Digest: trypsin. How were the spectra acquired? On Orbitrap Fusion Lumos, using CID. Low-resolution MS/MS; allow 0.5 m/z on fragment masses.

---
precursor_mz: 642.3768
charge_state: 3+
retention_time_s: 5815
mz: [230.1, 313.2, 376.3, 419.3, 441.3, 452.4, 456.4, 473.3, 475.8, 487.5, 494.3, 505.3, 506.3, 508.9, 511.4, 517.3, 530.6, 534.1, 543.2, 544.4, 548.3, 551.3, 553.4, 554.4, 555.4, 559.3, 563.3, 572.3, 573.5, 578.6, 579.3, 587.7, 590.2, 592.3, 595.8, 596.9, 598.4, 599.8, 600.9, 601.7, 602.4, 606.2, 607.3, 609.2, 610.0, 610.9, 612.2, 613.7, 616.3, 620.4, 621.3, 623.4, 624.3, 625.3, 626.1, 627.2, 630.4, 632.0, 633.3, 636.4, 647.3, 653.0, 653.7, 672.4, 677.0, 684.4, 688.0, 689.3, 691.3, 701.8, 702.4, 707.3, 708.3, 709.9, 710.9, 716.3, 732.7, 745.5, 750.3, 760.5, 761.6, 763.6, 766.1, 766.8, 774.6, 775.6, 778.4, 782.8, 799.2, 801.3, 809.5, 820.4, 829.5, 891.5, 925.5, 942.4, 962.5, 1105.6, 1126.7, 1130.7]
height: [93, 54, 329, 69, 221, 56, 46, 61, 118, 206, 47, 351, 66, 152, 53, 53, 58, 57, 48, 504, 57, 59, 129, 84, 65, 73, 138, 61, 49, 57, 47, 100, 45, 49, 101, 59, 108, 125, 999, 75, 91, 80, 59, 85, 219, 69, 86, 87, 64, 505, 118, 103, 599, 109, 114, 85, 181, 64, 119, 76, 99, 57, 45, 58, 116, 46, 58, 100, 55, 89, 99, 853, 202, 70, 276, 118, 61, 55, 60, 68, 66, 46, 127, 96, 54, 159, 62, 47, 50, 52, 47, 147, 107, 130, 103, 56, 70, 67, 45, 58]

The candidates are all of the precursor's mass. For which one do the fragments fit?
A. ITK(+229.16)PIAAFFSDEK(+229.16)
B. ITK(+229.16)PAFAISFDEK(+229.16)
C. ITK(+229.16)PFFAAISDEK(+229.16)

C, peptide ITK(+229.16)PFFAAISDEK(+229.16).

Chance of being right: 0.99
Ions assigned: y1 (376.3); y2 (505.3); y3 (620.4); y4 (707.3); y5 (820.4); y6 (891.5); y7 (962.5); b3 (572.3); b8 (1105.6); b8²⁺ (553.4); b9²⁺ (610.0); b11²⁺ (710.9); b12²⁺ (775.6); y4-H2O (689.3); b7-H2O²⁺ (508.9); b9-H2O²⁺ (600.9); a3 (544.4); y2 iso1 (506.3); y3 iso1 (621.3); y4 iso1 (708.3)